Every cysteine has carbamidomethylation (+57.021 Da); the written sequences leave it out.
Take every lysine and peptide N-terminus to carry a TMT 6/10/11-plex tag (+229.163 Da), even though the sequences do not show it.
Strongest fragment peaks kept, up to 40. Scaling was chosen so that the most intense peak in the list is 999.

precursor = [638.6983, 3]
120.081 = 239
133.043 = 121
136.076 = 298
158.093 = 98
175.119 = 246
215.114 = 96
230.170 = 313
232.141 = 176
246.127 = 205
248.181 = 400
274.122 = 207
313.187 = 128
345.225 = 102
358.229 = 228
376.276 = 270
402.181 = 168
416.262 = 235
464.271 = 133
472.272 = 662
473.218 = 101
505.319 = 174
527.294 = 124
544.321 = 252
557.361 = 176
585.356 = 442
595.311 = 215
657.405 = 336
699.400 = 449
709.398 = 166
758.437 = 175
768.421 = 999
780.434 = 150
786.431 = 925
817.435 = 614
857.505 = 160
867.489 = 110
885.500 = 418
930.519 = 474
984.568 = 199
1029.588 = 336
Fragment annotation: y1 at 175.119; y2 at 232.141; y3 at 345.225; y4 at 416.262; y5 at 544.321; y6 at 657.405; y7 at 817.435; y8 at 930.519; y9 at 1029.588; b1 at 358.229; b2 at 472.272; b3 at 585.356; b4 at 699.400; b5 at 786.431; b6 at 885.500; b7 at 984.568; y1-NH3 at 158.093; y2-NH3 at 215.114; y5-NH3 at 527.294; b5-H2O at 768.421; b6-H2O at 867.489; a3 at 557.361; a5 at 758.437; a6 at 857.505; int. IC-CO at 246.127; int. IC at 274.122; int. LQA at 313.187; int. CLQ at 402.181; int. CLQA at 473.218; immonium C(cam) at 133.043; cleaved tag at 230.170
Putative peptide: QNLNSVVICLQALGR, high, 99%
Modified residues: only the fixed ones
Formula: C79[13C]4H145N24[15N]O24S
Matched intensity: 82%
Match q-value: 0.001
Neutral mass: 1913.073 Da
Order not fixed by the main ion series: none

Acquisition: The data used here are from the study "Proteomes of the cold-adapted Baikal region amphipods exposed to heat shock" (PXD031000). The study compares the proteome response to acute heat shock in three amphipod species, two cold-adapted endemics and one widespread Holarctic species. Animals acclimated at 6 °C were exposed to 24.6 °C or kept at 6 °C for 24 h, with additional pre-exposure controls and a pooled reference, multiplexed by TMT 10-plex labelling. Experimental condition: organism: Eulimnogammarus cyaneus; material: whole body; mixed conditions: heat shock (24.6 °C, 24 h), control 6 °C before and after exposition, pooled reference. Peptides were generated by digestion with trypsin. Instrument used: Q Exactive. Multiply charged fragments may be listed at their singly charged m/z, since the data were charge-deconvoluted.